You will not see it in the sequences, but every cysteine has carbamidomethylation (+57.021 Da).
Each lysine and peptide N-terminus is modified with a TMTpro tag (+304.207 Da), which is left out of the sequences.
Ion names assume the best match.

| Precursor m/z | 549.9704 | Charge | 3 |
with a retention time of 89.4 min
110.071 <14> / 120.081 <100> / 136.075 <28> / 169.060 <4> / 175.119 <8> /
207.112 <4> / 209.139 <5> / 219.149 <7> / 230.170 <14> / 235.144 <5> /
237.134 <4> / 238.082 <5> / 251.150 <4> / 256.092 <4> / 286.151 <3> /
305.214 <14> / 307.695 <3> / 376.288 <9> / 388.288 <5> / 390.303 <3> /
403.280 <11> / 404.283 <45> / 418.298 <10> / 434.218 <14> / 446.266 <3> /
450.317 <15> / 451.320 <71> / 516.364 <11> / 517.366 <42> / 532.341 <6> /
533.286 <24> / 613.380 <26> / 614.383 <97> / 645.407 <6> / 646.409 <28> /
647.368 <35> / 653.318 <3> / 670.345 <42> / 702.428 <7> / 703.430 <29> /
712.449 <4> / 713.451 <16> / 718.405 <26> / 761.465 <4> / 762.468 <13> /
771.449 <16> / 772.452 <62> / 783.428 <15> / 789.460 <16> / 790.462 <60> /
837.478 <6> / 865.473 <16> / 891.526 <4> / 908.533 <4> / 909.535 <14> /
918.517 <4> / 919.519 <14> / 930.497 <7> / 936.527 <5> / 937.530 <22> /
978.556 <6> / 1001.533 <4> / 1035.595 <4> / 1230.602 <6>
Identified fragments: 175.119 y1; 434.218 y3; 533.286 y4; 670.345 y5; 783.428 y6; 930.497 y7; 1001.533 y8; 1230.602 y10; 418.298 b1; 532.341 b2; 647.368 b3; 718.405 b4; 865.473 b5; 978.556 b6; 286.151 y2-NH3; 653.318 y5-NH3; 390.303 a1; 837.478 a5; 110.071 immonium H; 120.081 immonium F; 305.214 intact tag
Proposed peptides:
1) INDAFLHVMQR | 99%
Modified residues: only the fixed ones
Elemental formula: C67[13C]7H119N19[15N]2O19S
Precursor error: +0.4 ppm
Explained intensity: 32%
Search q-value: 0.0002
From protein: Quinone oxidoreductase-like protein 2 (Cryzl2, Q3UNZ8)
Neutral mass: 1646.889 Da
Order taken from the database: M9-Q10

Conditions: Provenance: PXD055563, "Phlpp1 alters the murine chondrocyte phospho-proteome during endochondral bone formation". Derived from Mus musculus. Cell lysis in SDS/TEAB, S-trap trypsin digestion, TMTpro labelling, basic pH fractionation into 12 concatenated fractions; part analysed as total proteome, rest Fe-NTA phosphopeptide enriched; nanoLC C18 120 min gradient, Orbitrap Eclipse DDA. The sample: material: chondrocytes; extract: total protein (unenriched); fraction: 01. Digestion enzyme: trypsin.